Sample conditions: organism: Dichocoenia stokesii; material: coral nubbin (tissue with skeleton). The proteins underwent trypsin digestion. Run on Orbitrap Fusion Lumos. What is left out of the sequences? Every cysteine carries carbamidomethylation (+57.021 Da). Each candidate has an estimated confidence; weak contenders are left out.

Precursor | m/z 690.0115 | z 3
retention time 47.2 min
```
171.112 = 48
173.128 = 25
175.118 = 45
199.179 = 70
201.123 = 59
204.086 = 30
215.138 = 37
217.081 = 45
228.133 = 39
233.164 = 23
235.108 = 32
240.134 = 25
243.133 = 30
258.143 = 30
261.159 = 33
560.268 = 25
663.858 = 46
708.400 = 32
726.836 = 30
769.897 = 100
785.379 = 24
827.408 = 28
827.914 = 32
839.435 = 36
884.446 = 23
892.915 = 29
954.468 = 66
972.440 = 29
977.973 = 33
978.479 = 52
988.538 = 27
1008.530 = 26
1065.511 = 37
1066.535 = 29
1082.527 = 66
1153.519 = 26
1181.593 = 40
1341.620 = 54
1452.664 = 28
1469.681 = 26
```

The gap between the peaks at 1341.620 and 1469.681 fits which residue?
Peak-to-peak difference 128.061; matches glutamine (Q), residue mass 128.059.

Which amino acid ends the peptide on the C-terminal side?
K (lysine).

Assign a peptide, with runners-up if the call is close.
LGLSEVQCVQDMYNGVKK, probability 99%

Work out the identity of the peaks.
y6 (708.400), y7 (839.435), y8 (954.468), y9 (1082.527), y10 (1181.593), y11 (1341.620), y12 (1469.681), y15++ (892.915), y17++ (977.973), b2 (171.112), y12-NH3 (1452.664), y12-NH3++ (726.836), int GLS-H2O (240.134), int GLS (258.143), y17++ iso1 (978.479)

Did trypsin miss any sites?
Yes; the enzyme missed 1, after K17.

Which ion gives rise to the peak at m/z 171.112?
Ion: b2. m/z: 171.112. Corresponds to the first 2 residues (LG), charge 1+.